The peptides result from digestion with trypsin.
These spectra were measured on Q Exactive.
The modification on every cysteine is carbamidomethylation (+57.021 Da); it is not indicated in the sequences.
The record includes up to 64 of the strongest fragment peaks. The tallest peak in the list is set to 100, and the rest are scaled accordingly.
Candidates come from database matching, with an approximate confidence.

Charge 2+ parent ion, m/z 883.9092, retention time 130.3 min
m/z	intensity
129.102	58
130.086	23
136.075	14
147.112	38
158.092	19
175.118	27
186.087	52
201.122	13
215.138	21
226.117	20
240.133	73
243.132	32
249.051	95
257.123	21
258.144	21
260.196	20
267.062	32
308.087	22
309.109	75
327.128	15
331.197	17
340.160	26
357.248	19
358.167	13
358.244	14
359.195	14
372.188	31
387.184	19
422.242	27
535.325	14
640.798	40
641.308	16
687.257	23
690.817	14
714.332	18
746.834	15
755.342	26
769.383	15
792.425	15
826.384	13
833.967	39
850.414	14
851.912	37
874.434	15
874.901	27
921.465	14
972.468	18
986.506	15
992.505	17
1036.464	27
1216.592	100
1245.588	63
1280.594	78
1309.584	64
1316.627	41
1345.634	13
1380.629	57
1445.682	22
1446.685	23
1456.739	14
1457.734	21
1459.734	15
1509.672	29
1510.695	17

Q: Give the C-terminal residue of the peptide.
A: Arginine, R.

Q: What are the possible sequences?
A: NAATEPFGEQAEVTM[Oxidation]R
Certainty: secure

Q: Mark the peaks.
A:
m/z 175.118: y1+
m/z 850.414: y7+
m/z 1036.464: y9+
m/z 1280.594: y11+
m/z 640.798: y11++
m/z 1510.695: y13+
m/z 186.087: b2+
m/z 257.123: b3+
m/z 358.167: b4+
m/z 1445.682: b14+
m/z 972.468: y9-CH4SO+
m/z 1216.592: y11-CH4SO+
m/z 1345.634: y12-CH4SO+
m/z 1446.685: y13-CH4SO+
m/z 746.834: y13-H2O++
m/z 340.160: b4-H2O+
m/z 158.092: a2+
m/z 874.901: precursor-H2O++